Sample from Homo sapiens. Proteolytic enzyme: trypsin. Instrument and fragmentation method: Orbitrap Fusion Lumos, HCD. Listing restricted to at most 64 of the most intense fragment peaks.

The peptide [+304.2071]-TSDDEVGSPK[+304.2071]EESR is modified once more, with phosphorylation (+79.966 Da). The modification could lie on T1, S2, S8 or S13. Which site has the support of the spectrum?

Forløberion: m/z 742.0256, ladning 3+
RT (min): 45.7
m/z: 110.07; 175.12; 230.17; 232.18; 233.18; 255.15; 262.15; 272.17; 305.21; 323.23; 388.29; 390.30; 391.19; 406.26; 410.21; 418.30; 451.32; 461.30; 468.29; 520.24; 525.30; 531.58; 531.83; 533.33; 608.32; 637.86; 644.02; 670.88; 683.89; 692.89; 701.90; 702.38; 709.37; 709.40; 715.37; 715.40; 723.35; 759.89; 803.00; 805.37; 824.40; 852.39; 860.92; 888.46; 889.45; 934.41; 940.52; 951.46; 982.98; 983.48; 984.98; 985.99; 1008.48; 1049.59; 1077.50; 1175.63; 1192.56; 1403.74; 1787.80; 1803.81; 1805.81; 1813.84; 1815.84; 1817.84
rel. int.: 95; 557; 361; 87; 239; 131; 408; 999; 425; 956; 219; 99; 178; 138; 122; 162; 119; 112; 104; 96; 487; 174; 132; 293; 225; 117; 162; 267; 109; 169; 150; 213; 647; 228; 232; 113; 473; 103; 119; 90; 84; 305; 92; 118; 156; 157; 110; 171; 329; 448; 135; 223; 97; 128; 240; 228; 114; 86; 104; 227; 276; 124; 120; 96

ion(s): y2 at 262.15, y3 at 391.19 and y6++ at 525.30 | fits: S8 | does not fit: S13. The site that agrees with b3 at 608.32, b4 at 723.35 and b5 at 852.39 is S8 and not S2. Judged by b3 at 608.32, b4 at 723.35 and b5 at 852.39, the fit is to S8 and not to T1. The modification is placed on S8, which gives [+304.2071]-TSDDEVGS[+79.9663]PK[+304.2071]EESR.

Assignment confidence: 0.99
Peak annotations: y1 175.12; y2 262.15; intact tag 305.21; y3 391.19; b1 406.26; y4 520.24; y6++ 525.30; b3 608.32; y9-H3PO4++ 637.86; y10-H3PO4++ 702.38; precursor-H3PO4+++ 709.37; b4 723.35; y11-H3PO4++ 759.89; a5 824.40; b5 852.39; y13-H3PO4++ 860.92; b6 951.46; b7 1008.48; y6 1049.59; b8-H3PO4 1077.50; y8-H3PO4 1175.63; y10-H3PO4 1403.74